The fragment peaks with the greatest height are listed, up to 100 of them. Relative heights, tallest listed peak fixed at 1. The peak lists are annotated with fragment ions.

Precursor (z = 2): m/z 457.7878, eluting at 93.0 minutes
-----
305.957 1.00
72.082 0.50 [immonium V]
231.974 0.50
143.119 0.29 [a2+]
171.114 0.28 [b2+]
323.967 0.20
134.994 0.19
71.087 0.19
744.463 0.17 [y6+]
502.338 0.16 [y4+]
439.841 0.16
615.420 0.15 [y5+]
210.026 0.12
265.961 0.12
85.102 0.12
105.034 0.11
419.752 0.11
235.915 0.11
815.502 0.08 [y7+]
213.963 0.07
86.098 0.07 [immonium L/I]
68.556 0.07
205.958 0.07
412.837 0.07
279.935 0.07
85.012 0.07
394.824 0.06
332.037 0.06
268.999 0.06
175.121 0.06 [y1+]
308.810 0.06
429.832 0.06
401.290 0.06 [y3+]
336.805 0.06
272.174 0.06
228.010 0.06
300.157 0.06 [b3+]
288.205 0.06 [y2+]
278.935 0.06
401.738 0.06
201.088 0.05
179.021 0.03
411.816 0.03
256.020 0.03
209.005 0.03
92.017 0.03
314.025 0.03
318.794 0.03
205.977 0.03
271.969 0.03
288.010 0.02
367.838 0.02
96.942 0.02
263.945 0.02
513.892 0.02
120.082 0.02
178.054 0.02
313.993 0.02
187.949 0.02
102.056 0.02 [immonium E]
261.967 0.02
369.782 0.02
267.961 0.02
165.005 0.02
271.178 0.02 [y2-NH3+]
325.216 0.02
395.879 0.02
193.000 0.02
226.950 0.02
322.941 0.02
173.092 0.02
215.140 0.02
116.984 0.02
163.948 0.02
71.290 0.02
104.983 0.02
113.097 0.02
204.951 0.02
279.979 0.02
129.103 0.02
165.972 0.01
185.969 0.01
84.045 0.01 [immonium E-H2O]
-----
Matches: {"VAELTLLR": "confident, 99%"}
Monoisotopic mass: 913.5597 Da
Precursor mass error: +1.5 ppm
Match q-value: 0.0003
Order not fixed by the main ion series: none

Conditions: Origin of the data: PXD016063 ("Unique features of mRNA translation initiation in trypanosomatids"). Organisms in this study: Leishmania tarentolae and Trypanosoma cruzi strain CL Brener. Digestion was done with trypsin. The data come from Q Exactive.